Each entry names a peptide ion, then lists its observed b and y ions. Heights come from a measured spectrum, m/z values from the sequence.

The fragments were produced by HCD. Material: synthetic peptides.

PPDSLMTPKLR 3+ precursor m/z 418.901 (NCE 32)
> mass: 175.119 | ab: 31 | assignment: y1
> mass: 195.113 | ab: 2 | assignment: b2
> mass: 257.179 | ab: 27 | assignment: y4 2+
> mass: 288.203 | ab: 14 | assignment: y2
> mass: 307.703 | ab: 6 | assignment: y5 2+
> mass: 310.140 | ab: 5 | assignment: b3
> mass: 373.223 | ab: 2 | assignment: y6 2+
> mass: 397.172 | ab: 13 | assignment: b4
> mass: 416.298 | ab: 20 | assignment: y3
> mass: 429.765 | ab: 2 | assignment: y7 2+
> mass: 473.281 | ab: 9 | assignment: y8 2+
> mass: 510.256 | ab: 31 | assignment: b5
> mass: 513.351 | ab: 100 | assignment: y4
> mass: 530.795 | ab: 5 | assignment: y9 2+
> mass: 579.321 | ab: 18 | assignment: y10 2+
> mass: 614.398 | ab: 35 | assignment: y5
> mass: 641.296 | ab: 16 | assignment: b6
> mass: 742.344 | ab: 3 | assignment: b7
> mass: 745.439 | ab: 38 | assignment: y6
> mass: 858.523 | ab: 12 | assignment: y7
> mass: 945.555 | ab: 20 | assignment: y8
> mass: 1060.582 | ab: 19 | assignment: y9

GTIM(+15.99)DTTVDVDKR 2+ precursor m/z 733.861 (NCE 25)
> mass: 175.119 | ab: 31 | assignment: y1
> mass: 272.160 | ab: 11 | assignment: b3
> mass: 303.214 | ab: 100 | assignment: y2
> mass: 418.241 | ab: 21 | assignment: y3
> mass: 517.309 | ab: 35 | assignment: y4
> mass: 534.223 | ab: 24 | assignment: b5
> mass: 598.285 | ab: 65 | assignment: y10 2+
> mass: 632.336 | ab: 50 | assignment: y5
> mass: 635.271 | ab: 11 | assignment: b6
> mass: 654.827 | ab: 69 | assignment: y11 2+
> mass: 705.351 | ab: 19 | assignment: y12 2+
> mass: 731.405 | ab: 22 | assignment: y6
> mass: 832.452 | ab: 36 | assignment: y7
> mass: 835.387 | ab: 12 | assignment: b8
> mass: 933.500 | ab: 39 | assignment: y8
> mass: 950.414 | ab: 12 | assignment: b9
> mass: 1048.527 | ab: 65 | assignment: y9
> mass: 1164.509 | ab: 24 | assignment: b11
> mass: 1195.562 | ab: 33 | assignment: y10

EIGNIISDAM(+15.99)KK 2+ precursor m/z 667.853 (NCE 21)
> mass: 527.282 | ab: 50 | assignment: b5
> mass: 546.790 | ab: 75 | assignment: y10 2+
> mass: 695.339 | ab: 50 | assignment: y6
> mass: 808.423 | ab: 100 | assignment: y7
> mass: 1092.572 | ab: 25 | assignment: y10

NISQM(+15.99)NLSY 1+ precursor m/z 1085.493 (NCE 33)
> mass: 228.134 | ab: 55 | assignment: b2
> mass: 269.113 | ab: 6 | assignment: y2
> mass: 315.166 | ab: 14 | assignment: b3
> mass: 443.225 | ab: 16 | assignment: b4
> mass: 590.260 | ab: 100 | assignment: b5
> mass: 643.276 | ab: 7 | assignment: y5
> mass: 704.303 | ab: 18 | assignment: b6
> mass: 817.387 | ab: 20 | assignment: b7

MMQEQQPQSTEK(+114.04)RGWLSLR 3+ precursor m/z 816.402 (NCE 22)
> mass: 263.088 | ab: 8 | assignment: b2
> mass: 391.147 | ab: 11 | assignment: b3
> mass: 520.189 | ab: 9 | assignment: b4
> mass: 629.854 | ab: 3 | assignment: y9 2+
> mass: 648.248 | ab: 6 | assignment: b5
> mass: 680.378 | ab: 4 | assignment: y10 2+
> mass: 723.894 | ab: 4 | assignment: y11 2+
> mass: 776.307 | ab: 15 | assignment: b6
> mass: 787.924 | ab: 4 | assignment: y12 2+
> mass: 836.450 | ab: 100 | assignment: y13 2+
> mass: 900.479 | ab: 31 | assignment: y14 2+
> mass: 964.508 | ab: 36 | assignment: y15 2+
> mass: 1029.030 | ab: 42 | assignment: y16 2+
> mass: 1093.059 | ab: 35 | assignment: y17 2+
> mass: 1158.579 | ab: 6 | assignment: y18 2+

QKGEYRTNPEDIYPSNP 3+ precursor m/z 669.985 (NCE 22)
> mass: 116.071 | ab: 48 | assignment: y1
> mass: 230.114 | ab: 13 | assignment: y2
> mass: 317.146 | ab: 3 | assignment: y3
> mass: 414.198 | ab: 25 | assignment: y4
> mass: 577.262 | ab: 3 | assignment: y5
> mass: 659.805 | ab: 7 | assignment: b11 2+
> mass: 716.347 | ab: 22 | assignment: b12 2+
> mass: 797.878 | ab: 100 | assignment: b13 2+
> mass: 846.405 | ab: 3 | assignment: b14 2+
> mass: 889.921 | ab: 20 | assignment: b15 2+
> mass: 946.942 | ab: 58 | assignment: b16 2+
> mass: 1318.602 | ab: 2 | assignment: b11

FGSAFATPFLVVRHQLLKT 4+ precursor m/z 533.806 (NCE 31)
> mass: 120.066 | ab: 6 | assignment: y1
> mass: 205.097 | ab: 16 | assignment: b2
> mass: 248.160 | ab: 16 | assignment: y2
> mass: 292.129 | ab: 6 | assignment: b3
> mass: 361.245 | ab: 4 | assignment: y3
> mass: 363.166 | ab: 8 | assignment: b4
> mass: 484.301 | ab: 68 | assignment: y12 3+
> mass: 497.811 | ab: 17 | assignment: y8 2+
> mass: 510.235 | ab: 8 | assignment: b5
> mass: 517.984 | ab: 5 | assignment: y13 3+
> mass: 547.346 | ab: 27 | assignment: y9 2+
> mass: 581.272 | ab: 10 | assignment: b6
> mass: 603.888 | ab: 40 | assignment: y10 2+
> mass: 677.422 | ab: 30 | assignment: y11 2+
> mass: 725.948 | ab: 100 | assignment: y12 2+
> mass: 776.472 | ab: 15 | assignment: y13 2+
> mass: 811.991 | ab: 17 | assignment: y14 2+
> mass: 885.525 | ab: 9 | assignment: y15 2+
> mass: 994.616 | ab: 5 | assignment: y8

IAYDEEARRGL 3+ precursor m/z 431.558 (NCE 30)
> mass: 132.102 | ab: 1 | assignment: y1
> mass: 185.128 | ab: 7 | assignment: b2
> mass: 286.685 | ab: 5 | assignment: y5 2+
> mass: 345.224 | ab: 1 | assignment: y3
> mass: 351.206 | ab: 3 | assignment: y6 2+
> mass: 415.728 | ab: 17 | assignment: y7 2+
> mass: 473.241 | ab: 9 | assignment: y8 2+
> mass: 554.773 | ab: 69 | assignment: y9 2+
> mass: 590.291 | ab: 100 | assignment: y10 2+

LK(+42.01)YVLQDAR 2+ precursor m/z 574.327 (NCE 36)
> mass: 175.119 | ab: 8 | assignment: y1
> mass: 246.156 | ab: 48 | assignment: y2
> mass: 284.197 | ab: 39 | assignment: b2
> mass: 361.183 | ab: 5 | assignment: y3
> mass: 447.260 | ab: 10 | assignment: b3
> mass: 489.242 | ab: 8 | assignment: y4
> mass: 546.329 | ab: 2 | assignment: b4
> mass: 602.326 | ab: 26 | assignment: y5
> mass: 701.394 | ab: 32 | assignment: y6
> mass: 864.457 | ab: 100 | assignment: y7
> mass: 1034.563 | ab: 8 | assignment: y8

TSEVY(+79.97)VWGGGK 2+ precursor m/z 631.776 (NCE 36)
> mass: 147.113 | ab: 13 | assignment: y1
> mass: 189.087 | ab: 30 | assignment: b2
> mass: 204.134 | ab: 14 | assignment: y2
> mass: 261.156 | ab: 27 | assignment: y3
> mass: 318.130 | ab: 16 | assignment: b3
> mass: 318.177 | ab: 100 | assignment: y4
> mass: 417.198 | ab: 4 | assignment: b4
> mass: 473.215 | ab: 10 | assignment: y8 2+
> mass: 504.257 | ab: 95 | assignment: y5
> mass: 603.325 | ab: 39 | assignment: y6
> mass: 660.228 | ab: 3 | assignment: b5
> mass: 846.355 | ab: 78 | assignment: y7
> mass: 945.423 | ab: 41 | assignment: y8
> mass: 1074.466 | ab: 5 | assignment: y9
> mass: 1161.498 | ab: 5 | assignment: y10

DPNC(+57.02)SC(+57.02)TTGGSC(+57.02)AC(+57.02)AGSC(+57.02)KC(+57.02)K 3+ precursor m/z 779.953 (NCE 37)
> mass: 213.087 | ab: 30 | assignment: b2
> mass: 307.143 | ab: 68 | assignment: y2
> mass: 327.130 | ab: 15 | assignment: b3
> mass: 435.238 | ab: 27 | assignment: y3
> mass: 485.699 | ab: 15 | assignment: y8 2+
> mass: 487.161 | ab: 18 | assignment: b4
> mass: 521.217 | ab: 11 | assignment: y9 2+
> mass: 574.193 | ab: 19 | assignment: b5
> mass: 595.269 | ab: 23 | assignment: y4
> mass: 682.301 | ab: 34 | assignment: y5
> mass: 701.770 | ab: 11 | assignment: y13 2+
> mass: 739.323 | ab: 100 | assignment: y6
> mass: 752.294 | ab: 13 | assignment: y14 2+
> mass: 802.818 | ab: 20 | assignment: y15 2+
> mass: 810.360 | ab: 66 | assignment: y7
> mass: 936.319 | ab: 19 | assignment: b8
> mass: 970.390 | ab: 70 | assignment: y8
> mass: 1041.427 | ab: 47 | assignment: y9
> mass: 1201.458 | ab: 13 | assignment: y10
> mass: 1288.490 | ab: 12 | assignment: y11
> mass: 1402.533 | ab: 17 | assignment: y13
> mass: 1503.581 | ab: 17 | assignment: y14
> mass: 1604.628 | ab: 15 | assignment: y15

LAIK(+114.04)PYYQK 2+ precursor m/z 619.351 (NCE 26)
> mass: 147.113 | ab: 6 | assignment: y1
> mass: 185.128 | ab: 20 | assignment: b2
> mass: 275.171 | ab: 4 | assignment: y2
> mass: 298.213 | ab: 5 | assignment: b3
> mass: 438.235 | ab: 6 | assignment: y3
> mass: 470.748 | ab: 17 | assignment: y6 2+
> mass: 527.290 | ab: 57 | assignment: y7 2+
> mass: 540.350 | ab: 23 | assignment: b4
> mass: 562.809 | ab: 19 | assignment: y8 2+
> mass: 601.298 | ab: 4 | assignment: y4
> mass: 698.351 | ab: 100 | assignment: y5
> mass: 800.466 | ab: 3 | assignment: b6
> mass: 940.489 | ab: 39 | assignment: y6
> mass: 963.530 | ab: 3 | assignment: b7
> mass: 1053.573 | ab: 21 | assignment: y7
> mass: 1091.588 | ab: 4 | assignment: b8
> mass: 1124.610 | ab: 8 | assignment: y8

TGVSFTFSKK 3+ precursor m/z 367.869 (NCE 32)
> mass: 147.113 | ab: 52 | assignment: y1
> mass: 159.076 | ab: 59 | assignment: b2
> mass: 181.624 | ab: 2 | assignment: y3 2+
> mass: 255.158 | ab: 5 | assignment: y4 2+
> mass: 258.145 | ab: 17 | assignment: b3
> mass: 275.208 | ab: 52 | assignment: y2
> mass: 305.682 | ab: 6 | assignment: y5 2+
> mass: 345.177 | ab: 17 | assignment: b4
> mass: 362.240 | ab: 100 | assignment: y3
> mass: 379.216 | ab: 7 | assignment: y6 2+
> mass: 422.732 | ab: 16 | assignment: y7 2+
> mass: 492.245 | ab: 2 | assignment: b5
> mass: 509.308 | ab: 81 | assignment: y4
> mass: 610.356 | ab: 100 | assignment: y5
> mass: 757.424 | ab: 25 | assignment: y6
> mass: 844.456 | ab: 62 | assignment: y7

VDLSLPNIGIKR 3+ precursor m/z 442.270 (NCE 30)
> mass: 175.119 | ab: 8 | assignment: y1
> mass: 215.103 | ab: 21 | assignment: b2
> mass: 237.163 | ab: 2 | assignment: y4 2+
> mass: 328.187 | ab: 5 | assignment: b3
> mass: 350.727 | ab: 2 | assignment: y6 2+
> mass: 399.253 | ab: 73 | assignment: y7 2+
> mass: 415.219 | ab: 9 | assignment: b4
> mass: 455.795 | ab: 8 | assignment: y8 2+
> mass: 473.319 | ab: 3 | assignment: y4
> mass: 528.303 | ab: 14 | assignment: b5
> mass: 625.356 | ab: 3 | assignment: b6
> mass: 700.446 | ab: 28 | assignment: y6
> mass: 797.499 | ab: 100 | assignment: y7
> mass: 910.583 | ab: 4 | assignment: y8
> mass: 997.615 | ab: 8 | assignment: y9